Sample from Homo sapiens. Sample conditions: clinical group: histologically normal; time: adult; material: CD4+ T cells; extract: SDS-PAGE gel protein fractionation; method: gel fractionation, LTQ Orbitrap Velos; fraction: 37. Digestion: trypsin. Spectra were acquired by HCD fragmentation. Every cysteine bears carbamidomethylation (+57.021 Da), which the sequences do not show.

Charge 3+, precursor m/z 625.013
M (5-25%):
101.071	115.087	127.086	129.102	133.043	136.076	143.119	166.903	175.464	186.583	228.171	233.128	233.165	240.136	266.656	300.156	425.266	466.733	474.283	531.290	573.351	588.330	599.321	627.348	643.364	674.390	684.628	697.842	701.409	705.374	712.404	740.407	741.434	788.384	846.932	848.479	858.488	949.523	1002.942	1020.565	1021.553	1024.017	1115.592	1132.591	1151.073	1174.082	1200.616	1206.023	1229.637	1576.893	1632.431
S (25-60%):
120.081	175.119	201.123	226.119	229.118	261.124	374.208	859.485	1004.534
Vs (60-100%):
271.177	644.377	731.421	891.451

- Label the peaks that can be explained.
  immonium Q	101.071
a1	115.087
b2-H2O++	127.086
immonium C(cam)	133.043
immonium Y	136.076
y1	175.119
internal TV	201.123
internal PQ	226.119
internal PY-CO	233.128
internal PY	261.124
b2	271.177
internal PYL	374.208
y3	474.283
b4	531.290
y4	573.351
internal PYLPQ	599.321
b5-NH3	627.348
b5	644.377
internal PYLPQI	712.404
y6	731.421
b6	741.434
y7	891.451
y8	1004.534
y9	1132.591
y10	1229.637

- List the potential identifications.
  1) (+43.01)-VKPYLPQICGTVLWR | near certain

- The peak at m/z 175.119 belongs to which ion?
  For m/z 175.119, the assignment is y1: the last residue (R), charge 1+.

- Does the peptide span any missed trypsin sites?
  No missed cleavages.

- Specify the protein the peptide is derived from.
  Splicing factor 3B subunit 1 (SF3B1, O75533), residues 925 to 939.

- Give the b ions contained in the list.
  b2, b4, b5 and b6.